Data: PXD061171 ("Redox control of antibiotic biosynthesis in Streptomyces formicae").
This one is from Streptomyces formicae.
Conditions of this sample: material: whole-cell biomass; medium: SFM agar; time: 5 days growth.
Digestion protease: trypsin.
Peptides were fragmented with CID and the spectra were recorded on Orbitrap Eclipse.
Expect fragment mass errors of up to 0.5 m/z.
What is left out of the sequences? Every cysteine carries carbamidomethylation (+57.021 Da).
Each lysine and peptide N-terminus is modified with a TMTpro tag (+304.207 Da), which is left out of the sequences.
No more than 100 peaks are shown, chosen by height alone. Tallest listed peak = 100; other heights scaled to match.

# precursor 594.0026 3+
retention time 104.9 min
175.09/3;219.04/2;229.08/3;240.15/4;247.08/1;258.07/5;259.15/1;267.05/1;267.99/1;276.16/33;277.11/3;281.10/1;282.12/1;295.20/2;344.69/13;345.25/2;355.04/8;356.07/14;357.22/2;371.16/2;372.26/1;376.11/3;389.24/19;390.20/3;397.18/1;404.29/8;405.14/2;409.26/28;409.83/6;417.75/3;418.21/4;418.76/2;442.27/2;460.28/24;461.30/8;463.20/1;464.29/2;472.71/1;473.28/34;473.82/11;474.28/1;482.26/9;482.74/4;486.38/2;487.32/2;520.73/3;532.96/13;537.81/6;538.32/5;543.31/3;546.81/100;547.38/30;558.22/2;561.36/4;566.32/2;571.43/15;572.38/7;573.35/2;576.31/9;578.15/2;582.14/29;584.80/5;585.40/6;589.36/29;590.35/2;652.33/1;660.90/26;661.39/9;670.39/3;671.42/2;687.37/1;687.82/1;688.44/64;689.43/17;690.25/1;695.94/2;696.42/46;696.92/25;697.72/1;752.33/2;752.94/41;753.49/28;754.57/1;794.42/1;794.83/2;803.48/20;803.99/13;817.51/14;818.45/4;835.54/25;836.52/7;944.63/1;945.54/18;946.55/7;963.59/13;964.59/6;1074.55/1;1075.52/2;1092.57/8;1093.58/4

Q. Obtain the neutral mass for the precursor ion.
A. Take the m/z, subtract 1.00728, multiply what remains by 3, and you get 1778.986 Da.

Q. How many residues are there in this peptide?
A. 13 residues.

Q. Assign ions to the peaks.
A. 175.09 [y(1)], 258.07 [y(2)-H2O], 276.16 [y(2)], 344.69 [y(6)²⁺], 371.16 [y(3)-H2O], 389.24 [y(3)], 390.20 [y(3)+i], 404.29 [b(1)], 405.14 [b(1)+i], 409.26 [y(7)-H2O²⁺ or b(5)²⁺], 418.21 [y(7)²⁺], 460.28 [y(4)], 464.29 [b(6)-H2O²⁺], 473.28 [b(6)²⁺], 482.26 [y(8)²⁺], 546.81 [y(9)²⁺ or b(7)²⁺], 561.36 [a(3)], 571.43 [b(3)-H2O or y(5)-H2O], 589.36 [y(5) or b(3)], 688.44 [y(6) or b(4)], 696.42 [b(10)²⁺], 752.94 [b(11)²⁺], 803.48 [b(12)²⁺], 817.51 [b(5)], 835.54 [y(7)], 836.52 [y(7)+i], 945.54 [b(6)], 963.59 [y(8)], 964.59 [y(8)+i]

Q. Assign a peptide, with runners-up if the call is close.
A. VGQVEQFVEALTR (prob. 99%)

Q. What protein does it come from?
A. Putative two-component system response regulator (KY5_2981c, A0A291Q8G9), residues 102 to 114.

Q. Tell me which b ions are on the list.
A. b1, b5, b6, b10, b11 and b12.

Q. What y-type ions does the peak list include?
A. y1, y2, y3, y4, y6, y7 and y8.

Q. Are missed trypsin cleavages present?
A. Missed sites: 0.